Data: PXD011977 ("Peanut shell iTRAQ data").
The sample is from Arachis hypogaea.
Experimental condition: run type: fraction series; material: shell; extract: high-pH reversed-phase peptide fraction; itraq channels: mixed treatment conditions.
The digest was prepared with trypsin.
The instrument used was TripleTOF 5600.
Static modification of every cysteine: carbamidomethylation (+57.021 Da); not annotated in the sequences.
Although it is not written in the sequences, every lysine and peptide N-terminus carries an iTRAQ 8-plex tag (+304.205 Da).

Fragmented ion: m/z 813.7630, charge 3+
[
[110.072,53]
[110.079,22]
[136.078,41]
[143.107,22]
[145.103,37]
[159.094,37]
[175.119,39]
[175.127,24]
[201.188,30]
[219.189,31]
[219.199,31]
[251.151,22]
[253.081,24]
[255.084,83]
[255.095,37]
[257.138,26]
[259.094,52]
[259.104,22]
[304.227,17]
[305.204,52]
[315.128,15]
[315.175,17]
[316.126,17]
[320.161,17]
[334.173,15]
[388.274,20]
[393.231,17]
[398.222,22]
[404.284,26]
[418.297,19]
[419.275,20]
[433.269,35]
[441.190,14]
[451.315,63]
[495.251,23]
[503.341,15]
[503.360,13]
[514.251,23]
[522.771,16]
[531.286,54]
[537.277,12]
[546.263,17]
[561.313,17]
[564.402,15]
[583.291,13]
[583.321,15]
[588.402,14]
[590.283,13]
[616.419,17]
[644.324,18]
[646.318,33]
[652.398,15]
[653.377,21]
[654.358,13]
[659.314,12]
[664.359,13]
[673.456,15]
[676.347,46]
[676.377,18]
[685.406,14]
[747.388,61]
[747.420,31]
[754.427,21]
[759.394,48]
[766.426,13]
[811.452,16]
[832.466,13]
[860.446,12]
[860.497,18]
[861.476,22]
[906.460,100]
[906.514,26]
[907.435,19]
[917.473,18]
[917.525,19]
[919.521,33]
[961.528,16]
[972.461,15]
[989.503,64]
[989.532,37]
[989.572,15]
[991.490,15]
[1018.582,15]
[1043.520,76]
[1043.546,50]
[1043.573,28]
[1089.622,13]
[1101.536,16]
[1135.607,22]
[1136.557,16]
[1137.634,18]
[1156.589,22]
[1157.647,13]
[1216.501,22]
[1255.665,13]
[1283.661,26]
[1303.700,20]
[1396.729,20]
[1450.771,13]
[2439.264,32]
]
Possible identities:
- QQDALEFFLHFLDQVER (prob. 99%)
Calculated monoisotopic mass: 2438.2537 Da
Mass error: +5.5 ppm
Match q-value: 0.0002
Precursor neutral mass: 2438.267 Da
Order taken from the database: Q2-D3, L5-E6, Q14-E16
Peak annotations:
y1: 175.119
y4: 531.286
y5: 646.318
y6: 759.394
y7: 906.460
y8: 1043.520
y9: 1156.589
y10: 1303.700
y11: 1450.771
b1: 433.269
b3: 676.347
b4: 747.388
b6: 989.532
b8: 1283.661
b9: 1396.729
y4-NH3: 514.251
y4-H2O 2+: 257.138
b3-NH3: 659.314
internal QDA: 315.128
immonium H: 110.072